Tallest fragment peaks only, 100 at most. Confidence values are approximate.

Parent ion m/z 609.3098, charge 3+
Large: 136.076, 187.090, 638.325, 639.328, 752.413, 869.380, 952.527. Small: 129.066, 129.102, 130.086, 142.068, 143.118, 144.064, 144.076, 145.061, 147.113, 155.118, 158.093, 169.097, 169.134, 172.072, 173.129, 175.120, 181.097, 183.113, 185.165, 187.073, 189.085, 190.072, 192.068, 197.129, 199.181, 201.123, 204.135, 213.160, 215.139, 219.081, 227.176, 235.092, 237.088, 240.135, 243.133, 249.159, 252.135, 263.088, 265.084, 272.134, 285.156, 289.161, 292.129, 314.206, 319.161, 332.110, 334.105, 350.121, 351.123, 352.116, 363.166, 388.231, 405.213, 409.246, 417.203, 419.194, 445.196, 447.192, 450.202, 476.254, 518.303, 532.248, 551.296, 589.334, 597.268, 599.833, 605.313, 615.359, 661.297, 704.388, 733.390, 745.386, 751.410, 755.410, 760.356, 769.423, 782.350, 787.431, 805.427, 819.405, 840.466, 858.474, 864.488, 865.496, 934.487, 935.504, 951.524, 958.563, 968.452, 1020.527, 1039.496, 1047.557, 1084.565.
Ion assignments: 147.113 = y(1); 204.135 = y(2); 319.161 = y(3); 450.202 = y(4); 597.268 = y(5); 363.166 = y(6)++; 782.350 = y(7); 869.380 = y(8); 968.452 = y(9); 1039.496 = y(10); 292.129 = b(2); 405.213 = b(3); 518.303 = b(4); 589.334 = b(5); 787.431 = b(7); 858.474 = b(8); 129.102 = y(1)-H2O; 130.086 = y(1)-NH3; 769.423 = b(7)-H2O; 840.466 = b(8)-H2O; 1084.565 = b(11)-NH3; 136.076 = Y immonium
Matches:
1. YQILAPTAVSGQFMDGK | 99%
PTMs: none | Elemental formula: C82H128N20O25S | Bonds covered: 14 of 16 | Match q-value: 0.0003 | Measured neutral mass: 1824.908 Da | Order taken from the database: Y1-Q2, P6-T7

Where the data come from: The origin of the sample is Nematostella vectensis. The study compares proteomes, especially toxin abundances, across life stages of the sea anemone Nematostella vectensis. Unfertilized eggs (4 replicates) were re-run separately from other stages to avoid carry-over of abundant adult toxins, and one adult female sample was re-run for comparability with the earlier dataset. Protease: trypsin. The data come from Q Exactive. Where isotope peaks gave a fragment's charge, it was converted to its singly charged m/z.